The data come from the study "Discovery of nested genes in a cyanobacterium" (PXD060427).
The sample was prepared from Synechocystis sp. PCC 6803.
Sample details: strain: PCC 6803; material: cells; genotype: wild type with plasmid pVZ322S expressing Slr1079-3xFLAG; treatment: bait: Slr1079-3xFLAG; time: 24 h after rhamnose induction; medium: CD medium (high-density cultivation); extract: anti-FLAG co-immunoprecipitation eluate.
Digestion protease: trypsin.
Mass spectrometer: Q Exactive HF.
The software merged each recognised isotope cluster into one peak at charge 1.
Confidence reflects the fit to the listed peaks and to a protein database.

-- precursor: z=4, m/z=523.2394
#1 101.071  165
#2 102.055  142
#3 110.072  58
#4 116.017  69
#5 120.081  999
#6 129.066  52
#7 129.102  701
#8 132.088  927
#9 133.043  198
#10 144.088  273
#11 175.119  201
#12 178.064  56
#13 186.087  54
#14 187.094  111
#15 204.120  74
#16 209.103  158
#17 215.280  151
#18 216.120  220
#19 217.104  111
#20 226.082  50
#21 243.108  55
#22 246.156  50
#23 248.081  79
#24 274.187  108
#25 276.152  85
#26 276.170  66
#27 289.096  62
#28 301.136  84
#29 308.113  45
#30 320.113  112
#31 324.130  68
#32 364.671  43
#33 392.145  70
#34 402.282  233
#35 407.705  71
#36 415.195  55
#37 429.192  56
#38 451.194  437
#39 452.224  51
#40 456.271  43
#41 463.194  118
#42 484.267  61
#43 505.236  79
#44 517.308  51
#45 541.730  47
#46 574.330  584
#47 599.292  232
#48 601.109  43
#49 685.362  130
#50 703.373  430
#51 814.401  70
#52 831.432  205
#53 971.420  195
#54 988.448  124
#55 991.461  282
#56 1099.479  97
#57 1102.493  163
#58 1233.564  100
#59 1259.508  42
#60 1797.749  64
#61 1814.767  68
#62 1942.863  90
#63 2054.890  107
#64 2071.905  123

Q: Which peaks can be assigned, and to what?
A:
m/z 175.12: y1 +R
m/z 274.19: y2 +V
m/z 402.28: y3 +K
m/z 517.31: y4 +D
m/z 574.33: y5 +G
m/z 703.37: y6 +E
m/z 831.43: y7 +Q
m/z 991.46: y8 +C(+57.02)
m/z 1233.56: y10 +NQ
m/z 1814.77: y15
m/z 1942.86: y16 +K
m/z 276.17: b2 +FK
m/z 484.27: b4 +AH
m/z 599.29: b5 +D
m/z 364.67: b6^2+ +E
m/z 429.19: b7^2+ +E
m/z 971.42: b8 +N
m/z 1099.48: b9 +Q
m/z 1259.51: b10 +C(+57.02)
m/z 463.19: b11^3+ +Q
m/z 685.36: y6-18
m/z 814.40: y7-17
m/z 407.71: y7-17^2+
m/z 1102.49: y9-17
m/z 1797.75: y15-17
m/z 541.73: b9-17^2+
m/z 456.27: a4
m/z 209.10: internal-AH
m/z 243.11: internal-NQ
m/z 289.10: internal-QC(+57.02)
m/z 324.13: internal-AHD
m/z 452.22: internal-KAHD
m/z 101.07: imm(Q)
m/z 102.06: imm(E)
m/z 110.07: imm(H)
m/z 120.08: imm(F)
m/z 133.04: imm(C(cam))

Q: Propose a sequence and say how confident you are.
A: FKAHDEENQC(+57.02)QEGDKVR (almost certain, 99%)

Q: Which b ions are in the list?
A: b2, b4, b5, b6, b7, b8, b9, b10 and b11.

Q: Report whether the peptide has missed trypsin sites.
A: 2 skipped, after K2 and K15.

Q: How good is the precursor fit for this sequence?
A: Theoretical m/z 523.2394; mass error +0.1 ppm.

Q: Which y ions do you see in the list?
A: y1, y2, y3, y4, y5, y6, y7, y8, y10, y15 and y16.